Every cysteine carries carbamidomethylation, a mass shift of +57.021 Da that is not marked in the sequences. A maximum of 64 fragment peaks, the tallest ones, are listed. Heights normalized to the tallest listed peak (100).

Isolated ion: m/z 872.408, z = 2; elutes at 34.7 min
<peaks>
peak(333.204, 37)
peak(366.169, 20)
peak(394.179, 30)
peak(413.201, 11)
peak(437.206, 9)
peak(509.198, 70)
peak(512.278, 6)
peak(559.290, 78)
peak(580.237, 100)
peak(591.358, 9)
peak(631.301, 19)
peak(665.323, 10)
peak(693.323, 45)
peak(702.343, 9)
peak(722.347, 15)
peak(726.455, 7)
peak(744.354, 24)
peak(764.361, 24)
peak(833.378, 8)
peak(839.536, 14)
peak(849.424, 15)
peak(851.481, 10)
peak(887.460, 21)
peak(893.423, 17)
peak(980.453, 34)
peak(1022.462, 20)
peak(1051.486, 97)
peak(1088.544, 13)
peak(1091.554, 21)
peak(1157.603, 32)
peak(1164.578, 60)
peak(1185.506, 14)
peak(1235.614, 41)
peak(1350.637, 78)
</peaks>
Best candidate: [+27.9949]-DLHDAIASGNYPEWK [0.85]
Modified residues: formylation on the N-terminus | Molecular formula: C78H110N20O26 | Theoretical neutral mass: 1742.7900 Da | Explained intensity: 75% | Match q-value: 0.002 | Precursor neutral mass: 1742.801 Da | Stretches of unproven order: D1-L2, G9-N10, P12-K15
Peaks accounted for: b3 394.179; b4 509.198; y4 559.290; b5 580.237; a6 665.323; b6 693.323; y5 722.347; y13^2 744.354; b7 764.361; b8-18 833.378; y7 893.423; y8 980.453; b10 1022.462; y9 1051.486; y10 1164.578; b11 1185.506; y11 1235.614; y12 1350.637

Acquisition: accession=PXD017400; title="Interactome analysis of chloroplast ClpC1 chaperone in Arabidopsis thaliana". The sample under study is from Arabidopsis thaliana. Recorded for this sample: material: rosette leaf, StrepTactin affinity eluate. Digestion protease: trypsin. Instrument | Q Exactive.